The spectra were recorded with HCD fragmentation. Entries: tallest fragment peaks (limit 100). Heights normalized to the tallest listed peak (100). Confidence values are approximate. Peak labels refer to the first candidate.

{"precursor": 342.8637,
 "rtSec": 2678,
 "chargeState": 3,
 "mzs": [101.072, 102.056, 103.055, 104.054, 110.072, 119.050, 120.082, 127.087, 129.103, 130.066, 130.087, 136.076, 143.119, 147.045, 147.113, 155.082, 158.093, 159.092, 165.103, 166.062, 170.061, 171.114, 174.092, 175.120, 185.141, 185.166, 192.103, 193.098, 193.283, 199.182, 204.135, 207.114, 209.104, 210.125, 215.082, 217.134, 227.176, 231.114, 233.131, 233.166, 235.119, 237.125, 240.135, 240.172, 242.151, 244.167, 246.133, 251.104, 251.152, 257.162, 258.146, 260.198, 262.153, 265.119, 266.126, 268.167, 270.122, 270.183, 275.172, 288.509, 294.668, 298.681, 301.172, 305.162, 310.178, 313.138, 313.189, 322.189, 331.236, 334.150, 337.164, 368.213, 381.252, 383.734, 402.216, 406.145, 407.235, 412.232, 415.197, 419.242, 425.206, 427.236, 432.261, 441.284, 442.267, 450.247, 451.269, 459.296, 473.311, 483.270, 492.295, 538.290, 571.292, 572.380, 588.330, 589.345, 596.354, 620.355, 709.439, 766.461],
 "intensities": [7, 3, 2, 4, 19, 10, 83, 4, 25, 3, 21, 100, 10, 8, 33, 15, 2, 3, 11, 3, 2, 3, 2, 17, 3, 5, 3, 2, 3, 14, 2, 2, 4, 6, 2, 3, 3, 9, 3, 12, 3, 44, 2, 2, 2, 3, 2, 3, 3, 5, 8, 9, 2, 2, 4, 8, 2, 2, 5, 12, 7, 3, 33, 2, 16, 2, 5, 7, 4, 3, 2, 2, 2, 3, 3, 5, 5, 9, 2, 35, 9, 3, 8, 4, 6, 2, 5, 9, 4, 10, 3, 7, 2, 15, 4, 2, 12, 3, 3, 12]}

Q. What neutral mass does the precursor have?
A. By the relation M = (m/z − 1.00728) × 3, M is 1025.569 Da.

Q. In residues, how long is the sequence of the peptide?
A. 9 amino acid residues.

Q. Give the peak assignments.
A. 147.113 y1+ +K, 275.172 y2+ +Q, 412.232 y3+ +H, 483.270 y4+ +A, 596.354 y5+ +L, 298.681 y5++, 709.439 y6+ +L, 766.461 y7+ +G, 383.734 y7++, 432.261 y8++ +P, 288.509 y8+++, 129.103 y1-H2O+, 130.087 y1-NH3+, 257.162 y2-H2O+, 258.146 y2-NH3+, 233.131 a2+, 268.167 internal PGL, 322.189 internal LAH, 337.164 internal AHQ, 381.252 internal PGLL, 450.247 internal LAHQ, 589.345 internal PGLLAH, 101.072 Q immonium, 110.072 H immonium, 136.076 Y immonium

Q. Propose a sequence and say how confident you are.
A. YPGLLAHQK (prob. 99%)